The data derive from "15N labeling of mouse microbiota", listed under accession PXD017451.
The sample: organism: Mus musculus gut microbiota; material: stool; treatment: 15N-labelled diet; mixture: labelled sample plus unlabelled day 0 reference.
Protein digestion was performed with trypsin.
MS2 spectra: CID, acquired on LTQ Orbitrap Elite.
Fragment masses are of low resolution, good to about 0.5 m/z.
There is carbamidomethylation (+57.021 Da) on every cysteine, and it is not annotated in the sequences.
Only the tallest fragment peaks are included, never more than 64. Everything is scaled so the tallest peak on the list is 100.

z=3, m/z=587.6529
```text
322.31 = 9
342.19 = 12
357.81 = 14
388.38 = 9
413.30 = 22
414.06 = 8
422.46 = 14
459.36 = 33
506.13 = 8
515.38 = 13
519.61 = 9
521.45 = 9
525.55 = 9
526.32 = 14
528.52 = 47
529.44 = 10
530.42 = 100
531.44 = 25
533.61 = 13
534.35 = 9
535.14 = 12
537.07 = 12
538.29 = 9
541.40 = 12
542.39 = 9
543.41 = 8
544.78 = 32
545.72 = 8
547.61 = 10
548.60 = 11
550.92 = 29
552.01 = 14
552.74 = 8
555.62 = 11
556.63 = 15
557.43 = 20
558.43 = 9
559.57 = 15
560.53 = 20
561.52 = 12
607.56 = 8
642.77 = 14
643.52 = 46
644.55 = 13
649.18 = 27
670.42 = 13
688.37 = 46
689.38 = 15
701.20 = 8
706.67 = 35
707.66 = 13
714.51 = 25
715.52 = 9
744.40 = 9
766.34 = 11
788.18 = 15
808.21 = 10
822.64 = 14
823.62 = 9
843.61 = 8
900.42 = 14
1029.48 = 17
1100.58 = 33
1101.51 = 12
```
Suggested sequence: EGYDKLPDEALAALKK
Estimated probability: 0.99
Lower-ranked matches: n/a
Elemental formula: C79H129N19O26 | Share of listed intensity explained: 57% | Bonds covered: 11 of 15 | Neutral mass: 1759.937 Da
Ions assigned: 388.38: y3 | 459.36: y4 | 530.42: y5 | 643.52: y6 | 714.51: y7 | 357.81: y7++ | 843.61: y8 | 422.46: y8++ | 528.52: y10++ | 649.18: y12++ | 706.67: y13++ | 788.18: y14++ | 544.78: y15+++ | 688.37: b6-H2O | 900.42: b8-H2O | 1029.48: b9-H2O | 515.38: b9-H2O++ | 1100.58: b10-H2O | 550.92: b10-H2O++ | 322.31: y6++ or a3 | 531.44: y5 13C | 644.55: y6 13C | 715.52: y7 13C | 1101.51: b10-H2O 13C